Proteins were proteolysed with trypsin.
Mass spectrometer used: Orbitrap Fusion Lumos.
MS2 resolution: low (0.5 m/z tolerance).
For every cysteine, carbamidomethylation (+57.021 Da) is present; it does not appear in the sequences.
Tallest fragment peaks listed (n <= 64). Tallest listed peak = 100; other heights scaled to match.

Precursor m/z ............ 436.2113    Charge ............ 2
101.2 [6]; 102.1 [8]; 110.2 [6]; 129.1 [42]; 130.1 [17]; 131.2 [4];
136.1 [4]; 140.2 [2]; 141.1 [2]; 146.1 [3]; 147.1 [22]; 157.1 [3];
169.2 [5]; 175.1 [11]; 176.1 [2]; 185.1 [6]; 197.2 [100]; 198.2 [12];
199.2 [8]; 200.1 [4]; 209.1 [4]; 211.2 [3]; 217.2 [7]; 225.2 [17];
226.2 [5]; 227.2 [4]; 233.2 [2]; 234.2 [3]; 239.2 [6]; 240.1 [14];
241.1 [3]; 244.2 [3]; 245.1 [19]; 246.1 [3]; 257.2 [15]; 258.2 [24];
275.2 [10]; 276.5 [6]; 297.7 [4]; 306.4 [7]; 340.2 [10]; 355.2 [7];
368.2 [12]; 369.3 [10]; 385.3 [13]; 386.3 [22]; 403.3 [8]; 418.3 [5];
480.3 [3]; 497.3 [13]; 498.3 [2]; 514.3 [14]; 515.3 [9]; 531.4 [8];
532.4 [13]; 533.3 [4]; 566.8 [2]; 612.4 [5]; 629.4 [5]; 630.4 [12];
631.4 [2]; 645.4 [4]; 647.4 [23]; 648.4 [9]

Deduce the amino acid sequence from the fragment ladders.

The precursor m/z of 436.2113 at charge 2+ translates to a neutral mass of 870.408 Da.

With water plus a proton (19.018) as the starting point, the y ladder from the C-terminus reads:
y1 147.1: +128.1 = K/Q
y2 275.2: +128.1 = K/Q
y3 403.3: +128.1 = K/Q
y4 532.4: +129.1 = E
y5 647.4: +115.0 = D
Taking the last y ion from MH+ leaves 224.0 = a gap, perhaps H + S

b series, reading in from the N-terminus, initial value a proton (1.007):
b2 225.2: +224.2 = a gap, perhaps H + S
b3 340.2: +115.0 = D

From these steps alone: [224.2]DE(K/Q)(K/Q)(K/Q).

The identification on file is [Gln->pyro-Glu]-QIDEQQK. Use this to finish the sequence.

- [Gln->pyro-Glu]-QI: calculated 224.116, observed 224.2
Peptide mass: 870.408 Da (calculated).

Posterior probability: 99%
What each peak is: 197.2 = a2+, 129.1 = y1-H2O+, 258.2 = y2-NH3+, 647.4 = y5+, 386.3 = y3-NH3+, 147.1 = y1+, 225.2 = b2+, 257.2 = y2-H2O+, 514.3 = y4-H2O+, 385.3 = y3-H2O+, 532.4 = y4+, 340.2 = b3+, 275.2 = y2+, 648.4 = y5+ isotope, 403.3 = y3+, 533.3 = y4+ isotope